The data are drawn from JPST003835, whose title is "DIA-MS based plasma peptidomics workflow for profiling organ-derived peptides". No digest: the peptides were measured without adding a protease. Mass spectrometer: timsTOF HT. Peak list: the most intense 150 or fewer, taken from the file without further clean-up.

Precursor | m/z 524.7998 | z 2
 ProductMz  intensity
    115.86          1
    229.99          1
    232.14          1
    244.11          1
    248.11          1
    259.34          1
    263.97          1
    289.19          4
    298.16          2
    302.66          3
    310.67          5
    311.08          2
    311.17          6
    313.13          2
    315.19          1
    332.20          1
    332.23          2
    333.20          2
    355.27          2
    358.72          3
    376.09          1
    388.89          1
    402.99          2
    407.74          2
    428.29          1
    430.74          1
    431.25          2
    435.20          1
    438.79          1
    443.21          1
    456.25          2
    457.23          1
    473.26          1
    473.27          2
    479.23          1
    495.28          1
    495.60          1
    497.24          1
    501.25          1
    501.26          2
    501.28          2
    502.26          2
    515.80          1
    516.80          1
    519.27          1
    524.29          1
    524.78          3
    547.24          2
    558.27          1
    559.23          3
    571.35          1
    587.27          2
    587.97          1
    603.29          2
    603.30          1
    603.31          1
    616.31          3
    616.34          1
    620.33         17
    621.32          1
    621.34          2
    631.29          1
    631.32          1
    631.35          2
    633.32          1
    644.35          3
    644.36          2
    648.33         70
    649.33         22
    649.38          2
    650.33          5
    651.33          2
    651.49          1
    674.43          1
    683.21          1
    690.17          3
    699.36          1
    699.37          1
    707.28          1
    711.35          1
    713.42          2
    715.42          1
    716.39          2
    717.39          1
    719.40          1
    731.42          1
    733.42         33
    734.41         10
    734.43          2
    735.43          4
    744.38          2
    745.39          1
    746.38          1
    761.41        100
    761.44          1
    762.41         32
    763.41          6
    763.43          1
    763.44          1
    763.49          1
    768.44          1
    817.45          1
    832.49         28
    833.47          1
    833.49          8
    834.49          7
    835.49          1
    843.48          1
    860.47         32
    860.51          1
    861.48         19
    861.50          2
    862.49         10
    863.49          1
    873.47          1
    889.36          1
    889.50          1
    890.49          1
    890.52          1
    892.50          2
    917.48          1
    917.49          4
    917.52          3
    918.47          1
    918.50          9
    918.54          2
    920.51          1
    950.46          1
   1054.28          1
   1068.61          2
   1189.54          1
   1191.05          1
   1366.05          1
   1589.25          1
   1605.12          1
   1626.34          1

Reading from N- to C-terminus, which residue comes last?
L/I, leucine or isoleucine.

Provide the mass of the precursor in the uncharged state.
1047.585 Da; that is (m/z − 1.00728) times 2.

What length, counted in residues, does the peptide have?
The peptide is 9 residues long.

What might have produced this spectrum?
RGTWFLVGL
Match confidence: near certain, 99%

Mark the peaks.
b3-NH3 298.16
b7^2+ 430.74
TWF internal 435.20
a4 473.26
b4 501.26
p-H2O^2+ 515.80
a5 620.33
a5 M+1 621.34
b5-NH3 631.29
b5 648.33
b5 M+1 649.33
b5 M+2 650.33
b5 M+3 651.33
a6 733.42
a6 M+1 734.41
y6 734.43
b6-NH3 744.38
b6-NH3 M+1 745.39
b6 761.41
b6 M+1 762.41
b6 M+2 763.41
y7-H2O 817.45
a7 832.49
a7 M+1 833.49
a7 M+2 834.49
a7 M+3 835.49
b7 860.47
b7 M+1 861.48
b7 M+2 862.49
b7 M+3 863.49
a8 889.50
a8 M+1 890.49
y8 892.50
b8 917.49